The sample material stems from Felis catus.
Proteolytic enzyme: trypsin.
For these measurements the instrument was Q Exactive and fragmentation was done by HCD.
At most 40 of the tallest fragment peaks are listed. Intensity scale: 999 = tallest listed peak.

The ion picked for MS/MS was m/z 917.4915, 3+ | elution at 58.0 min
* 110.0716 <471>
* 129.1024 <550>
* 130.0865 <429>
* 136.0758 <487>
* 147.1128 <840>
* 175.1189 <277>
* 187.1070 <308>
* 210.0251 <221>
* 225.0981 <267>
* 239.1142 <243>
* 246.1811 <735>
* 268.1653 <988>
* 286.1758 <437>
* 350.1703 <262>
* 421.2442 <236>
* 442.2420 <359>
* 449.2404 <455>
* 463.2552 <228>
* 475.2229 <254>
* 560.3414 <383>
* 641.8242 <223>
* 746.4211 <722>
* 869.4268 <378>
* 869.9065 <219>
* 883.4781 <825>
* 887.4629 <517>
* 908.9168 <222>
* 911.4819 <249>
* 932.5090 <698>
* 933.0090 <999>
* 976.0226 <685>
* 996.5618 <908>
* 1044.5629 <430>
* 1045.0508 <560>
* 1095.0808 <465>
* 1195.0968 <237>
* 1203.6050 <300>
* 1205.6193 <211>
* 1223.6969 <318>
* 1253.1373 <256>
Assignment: VSVYITHSPAGTSVQNILHWSQVVK (confident, 99%)
PTMs: none
Chemical formula: C125H196N34O36
Calculated mass: 2749.4551 Da
Share of listed intensity explained: 87%
Bonds covered: 15 of 24
Protein: Lipase A, lysosomal acid type (LIPA, A0ABI7WC50)
Position in protein: 403-427
Protein's organism: Felis catus
Observed mass: 2749.453 Da
Order not shown by the fragments: V1-S2, P9-Q15, N16-I17, S21-Q22
Fragment annotation:
- 147.1128: y1
- 246.1811: y2
- 560.3414: y5
- 746.4211: y6
- 883.4781: y7
- 442.2420: y7^2
- 996.5618: y8
- 1223.6969: y10
- 932.5090: y17^2
- 976.0226: y18^2
- 1044.5629: y19^2
- 1095.0808: y20^2
- 187.1070: b2
- 286.1758: b3
- 449.2404: b4
- 887.4629: b8
- 1203.6050: b22^2
- 1253.1373: b23^2
- 129.1024: y1-18
- 130.0865: y1-17
- 268.1653: b3-18
- 641.8242: b13-18^2
- 1195.0968: b22-17^2
- 421.2442: a4
- 911.4819: p-18^3
- 225.0981: internal HS
- 239.1142: internal TH
- 350.1703: internal SVY
- 463.2552: internal SVYI
- 110.0716: immonium H
- 136.0758: immonium Y
- 933.0090: y17^2 isotope